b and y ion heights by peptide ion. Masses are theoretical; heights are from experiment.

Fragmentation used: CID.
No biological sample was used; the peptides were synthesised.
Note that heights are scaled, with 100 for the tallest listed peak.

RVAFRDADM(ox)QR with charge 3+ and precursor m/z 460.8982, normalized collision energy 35
(152.092 1) y2^2+;
(164.111 1) b3^2+;
(175.119 9) y1;
(256.177 2) b2;
(283.124 1) y4^2+;
(303.178 5) y2;
(315.695 14) b5^2+;
(318.642 1) y5^2+;
(327.214 6) b3;
(373.209 55) b6^2+;
(376.156 1) y6^2+;
(408.727 9) b7^2+;
(450.213 55) y3;
(454.206 3) y7^2+;
(466.241 100) b8^2+;
(474.282 9) b4;
(527.740 1) y8^2+;
(539.759 13) b9^2+;
(563.259 12) y9^2+;
(565.240 6) y4;
(603.788 11) b10^2+;
(612.793 30) y10^2+;
(630.383 2) b5;
(636.277 9) y5;
(745.410 1) b6;
(751.304 4) y6;
(816.448 1) b7;
(931.474 1) b8

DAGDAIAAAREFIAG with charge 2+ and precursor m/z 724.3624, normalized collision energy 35
(244.093 1) b3;
(260.160 2) y3;
(359.120 1) b4;
(382.208 1) y7^2+;
(407.229 1) y4;
(430.157 2) b5;
(453.246 1) y9^2+;
(509.788 1) y10^2+;
(521.252 2) b11^2+;
(536.271 2) y5;
(543.241 6) b6;
(545.306 1) y11^2+;
(594.786 40) b12^2+;
(614.278 4) b7;
(651.328 100) b13^2+;
(685.315 4) b8;
(686.846 72) b14^2+;
(692.373 7) y6;
(756.352 4) b9;
(763.410 4) y7;
(834.447 4) y8;
(905.484 10) y9;
(912.453 4) b10;
(1018.568 2) y10;
(1041.496 5) b11;
(1089.605 1) y11;
(1188.564 19) b12;
(1204.632 1) y12;
(1261.654 1) y13;
(1301.648 2) b13

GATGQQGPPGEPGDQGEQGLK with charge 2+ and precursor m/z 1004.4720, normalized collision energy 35
(287.135 1) b4;
(317.218 1) y3;
(415.194 2) b5;
(445.277 3) y4;
(543.252 2) b6;
(574.320 1) y5;
(579.275 1) y11^2+;
(600.274 5) b7;
(631.341 6) y6;
(656.312 1) y13^2+;
(697.326 1) b8;
(704.839 5) y14^2+;
(733.350 2) y15^2+;
(759.400 15) y7;
(794.379 1) b9;
(797.379 3) y16^2+;
(851.401 2) b10;
(861.408 1) y17^2+;
(874.427 4) y8;
(889.919 7) y18^2+;
(931.448 4) y9;
(940.443 13) y19^2+;
(980.443 40) b11;
(1028.501 100) y10;
(1077.496 1) b12;
(1134.517 2) b13;
(1157.543 5) y11;
(1214.565 4) y12;
(1249.544 13) b14;
(1311.618 10) y13;
(1377.603 3) b15;
(1408.670 41) y14;
(1434.624 1) b16;
(1465.692 31) y15;
(1563.667 4) b17;
(1593.750 2) y16;
(1691.726 3) b18;
(1721.809 1) y17;
(1748.747 1) b19;
(1778.830 1) y18;
(1861.831 2) b20;
(1879.878 1) y19

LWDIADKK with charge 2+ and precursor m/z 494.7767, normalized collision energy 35
(147.113 2) y1;
(231.140 1) y4^2+;
(275.208 36) y2;
(300.171 29) b2;
(345.195 1) y6^2+;
(390.235 3) y3;
(415.198 28) b3;
(438.235 18) y7^2+;
(461.272 13) y4;
(528.282 7) b4;
(574.356 19) y5;
(599.319 3) b5;
(689.383 100) y6;
(714.346 35) b6;
(842.441 2) b7;
(875.462 11) y7

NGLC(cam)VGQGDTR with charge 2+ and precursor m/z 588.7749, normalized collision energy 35
(172.072 2) b2;
(175.119 2) y1;
(276.167 41) y2;
(285.156 38) b3;
(317.151 1) y6^2+;
(391.194 4) y3;
(445.186 18) b4;
(446.701 15) y8^2+;
(448.215 26) y4;
(503.243 17) y9^2+;
(531.753 14) y10^2+;
(544.255 19) b5;
(576.274 15) y5;
(601.276 2) b6;
(633.295 100) y6;
(729.335 15) b7;
(732.363 49) y7;
(786.356 2) b8;
(892.394 93) y8;
(901.383 51) b9;
(1002.431 2) b10;
(1005.478 3) y9;
(1062.500 1) y10

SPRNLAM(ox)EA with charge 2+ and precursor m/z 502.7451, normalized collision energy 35
(185.092 1) b2;
(219.098 14) y2;
(228.122 1) b4^2+;
(320.182 1) b6^2+;
(341.193 4) b3;
(366.133 19) y3;
(393.700 14) b7^2+;
(410.703 1) y7^2+;
(437.170 11) y4;
(455.236 3) b4;
(458.221 100) b8^2+;
(550.254 1) y5;
(568.320 17) b5;
(639.357 37) b6;
(664.297 2) y6;
(786.393 45) b7;
(820.398 1) y7;
(915.435 1) b8;
(917.451 1) y8

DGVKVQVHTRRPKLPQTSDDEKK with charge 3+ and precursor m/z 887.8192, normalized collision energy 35
(250.147 1) b5^2+;
(272.124 1) b3;
(275.208 3) y2;
(314.177 1) b6^2+;
(361.172 1) y6^2+;
(400.219 1) b4;
(404.250 5) y3;
(411.696 1) y7^2+;
(432.240 1) b8^2+;
(475.725 1) y8^2+;
(499.287 2) b5;
(519.277 9) y4;
(524.251 1) y9^2+;
(560.815 1) b10^2+;
(627.346 1) b6;
(634.304 1) y5;
(638.865 7) b11^2+;
(644.841 1) y11^2+;
(687.392 1) b12^2+;
(693.367 1) y12^2+;
(721.336 2) y6;
(726.414 1) b7;
(751.439 6) b13^2+;
(771.418 2) y13^2+;
(807.981 11) b14^2+;
(822.384 5) y7;
(849.468 75) y14^2+;
(863.473 4) b8;
(899.992 1) y15^2+;
(920.537 7) b16^2+;
(950.443 1) y8;
(964.521 1) b9;
(968.522 2) y16^2+;
(971.061 14) b17^2+;
(1014.577 13) b18^2+;
(1047.495 7) y9;
(1072.090 84) b19^2+;
(1082.085 3) y18^2+;
(1120.622 22) b10;
(1129.604 100) b20^2+;
(1131.619 6) y19^2+;
(1160.579 2) y10;
(1194.125 70) b21^2+;
(1195.667 17) y20^2+;
(1273.712 1) y22^2+;
(1276.723 1) b11;
(1288.674 1) y11;
(1385.727 3) y12;
(1501.871 1) b13;
(1541.828 1) y13;
(1614.955 1) b14;
(1697.929 1) y14

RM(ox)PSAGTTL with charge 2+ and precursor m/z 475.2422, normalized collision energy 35
(233.150 51) y2;
(280.136 1) b5^2+;
(304.144 29) b2;
(334.197 4) y3;
(359.171 4) b7^2+;
(409.695 100) b8^2+;
(462.256 8) y5;
(488.229 12) b4;
(549.288 1) y6;
(559.266 20) b5;
(616.287 8) b6;
(646.341 26) y7;
(717.335 78) b7;
(793.376 1) y8;
(818.383 31) b8

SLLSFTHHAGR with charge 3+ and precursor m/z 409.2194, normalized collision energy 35
(152.092 1) y3^2+;
(175.119 1) y1;
(201.123 11) b2;
(220.622 1) y4^2+;
(232.140 1) y2;
(289.151 1) y5^2+;
(303.178 1) y3;
(314.207 3) b3;
(339.675 1) y6^2+;
(393.711 1) b7^2+;
(401.239 1) b4;
(413.209 1) y7^2+;
(440.236 1) y4;
(456.725 26) y8^2+;
(462.240 1) b8^2+;
(513.267 100) y9^2+;
(569.809 1) y10^2+;
(577.295 1) y5;
(678.343 1) y6;
(786.414 1) b7;
(825.411 1) y7

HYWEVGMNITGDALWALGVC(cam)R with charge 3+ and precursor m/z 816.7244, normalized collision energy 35
(244.108 3) b3^2+;
(246.123 1) y4^2+;
(301.130 4) b2;
(335.150 9) y2;
(338.184 3) y6^2+;
(358.164 5) b5^2+;
(386.674 1) b6^2+;
(431.224 6) y7^2+;
(434.218 21) y3;
(452.195 2) b7^2+;
(487.209 5) b3;
(491.239 88) y4;
(509.216 5) b8^2+;
(523.284 4) y9^2+;
(580.798 1) y10^2+;
(604.324 37) y5;
(609.308 5) y11^2+;
(616.251 12) b4;
(616.282 12) b10^2+;
(644.793 8) b11^2+;
(659.832 15) y12^2+;
(675.361 30) y6;
(702.306 11) b12^2+;
(715.320 8) b5;
(716.374 14) y13^2+;
(737.825 31) b13^2+;
(772.341 21) b6;
(773.396 27) y14^2+;
(794.367 51) b14^2+;
(838.916 4) y15^2+;
(861.440 35) y7;
(867.427 4) y16^2+;
(887.406 32) b15^2+;
(903.382 11) b7;
(916.961 13) y17^2+;
(922.925 61) b16^2+;
(974.524 10) y8;
(979.467 100) b17^2+;
(981.482 17) y18^2+;
(1007.978 20) b18^2+;
(1017.425 7) b8;
(1045.561 7) y9;
(1057.512 43) b19^2+;
(1074.522 9) y19^2+;
(1130.509 7) b9;
(1137.527 15) b20^2+;
(1160.588 10) y10;
(1217.609 5) y11;
(1231.556 5) b10;
(1288.578 1) b11;
(1403.605 2) b12;
(1431.741 1) y13;
(1474.642 2) b13;
(1587.726 3) b14;
(1676.825 1) y15;
(1773.805 1) b15

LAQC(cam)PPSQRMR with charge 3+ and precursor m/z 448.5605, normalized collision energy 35
(153.583 1) y2^2+;
(175.119 1) y1;
(185.128 9) b2;
(231.634 1) y3^2+;
(295.663 4) y4^2+;
(306.159 1) y2;
(313.187 5) b3;
(339.179 1) y5^2+;
(462.261 1) y3;
(473.218 3) b4;
(516.247 27) y8^2+;
(519.761 1) b9^2+;
(570.270 1) b5;
(580.277 100) y9^2+;
(585.281 2) b10^2+;
(590.319 6) y4;
(615.795 29) y10^2+

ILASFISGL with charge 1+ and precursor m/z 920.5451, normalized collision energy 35
(276.155 1) y3;
(298.213 1) b3;
(385.245 2) b4;
(389.239 5) y4;
(532.313 73) b5;
(536.308 11) y5;
(623.340 21) y6;
(645.397 84) b6;
(694.377 24) y7;
(732.429 22) b7;
(789.451 100) b8;
(807.461 9) y8

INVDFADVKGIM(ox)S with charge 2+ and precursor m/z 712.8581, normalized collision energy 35
(228.134 22) b2;
(253.085 22) y2;
(327.203 14) b3;
(366.169 1) y3;
(383.194 1) y7^2+;
(423.191 8) y4;
(442.230 20) b4;
(492.247 1) y9^2+;
(501.766 2) b9^2+;
(530.277 4) b10^2+;
(551.286 65) y5;
(586.819 4) b11^2+;
(589.298 30) b5;
(599.295 9) y11^2+;
(650.354 35) y6;
(656.316 7) y12^2+;
(660.335 89) b6;
(660.337 89) b12^2+;
(765.381 70) y7;
(775.362 24) b7;
(836.418 100) y8;
(874.430 56) b8;
(983.487 62) y9;
(1002.525 15) b9;
(1059.547 6) b10;
(1098.514 81) y10;
(1172.631 80) b11;
(1197.582 47) y11;
(1311.625 2) y12;
(1319.666 1) b12